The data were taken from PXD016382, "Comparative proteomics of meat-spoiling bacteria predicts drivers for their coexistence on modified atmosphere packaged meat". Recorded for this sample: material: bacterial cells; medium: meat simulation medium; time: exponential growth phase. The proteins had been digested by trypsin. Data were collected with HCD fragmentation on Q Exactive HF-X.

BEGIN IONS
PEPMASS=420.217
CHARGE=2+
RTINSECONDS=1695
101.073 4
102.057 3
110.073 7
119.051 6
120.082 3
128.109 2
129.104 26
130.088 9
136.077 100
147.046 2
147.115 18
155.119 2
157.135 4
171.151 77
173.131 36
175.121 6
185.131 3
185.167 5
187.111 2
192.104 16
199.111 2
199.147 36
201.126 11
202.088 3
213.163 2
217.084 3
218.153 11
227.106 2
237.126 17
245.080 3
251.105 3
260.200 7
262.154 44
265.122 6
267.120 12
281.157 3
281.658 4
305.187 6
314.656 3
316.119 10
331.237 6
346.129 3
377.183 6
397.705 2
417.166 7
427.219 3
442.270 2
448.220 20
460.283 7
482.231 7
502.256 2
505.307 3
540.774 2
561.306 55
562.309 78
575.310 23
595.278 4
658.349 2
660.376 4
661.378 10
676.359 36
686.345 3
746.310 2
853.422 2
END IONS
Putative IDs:
- YTDEALK: weak, 50%
- YTDEAIK: weak, 50%
I/L variants: identical fragment masses.
Measured neutral mass: 838.419 Da
Annotation for the leading candidate: 102.057 = imm(E); 129.104 = y1-18; 130.088 = y1-17; 136.077 = imm(Y); 147.115 = y1; 237.126 = a2; 260.200 = y2; 265.122 = b2; 316.119 = internal DEA; 331.237 = y3; 346.129 = internal TDE; 417.166 = internal TDEA; 442.270 = y4-18; 460.283 = y4; 575.310 = y5; 658.349 = y6-18; 676.359 = y6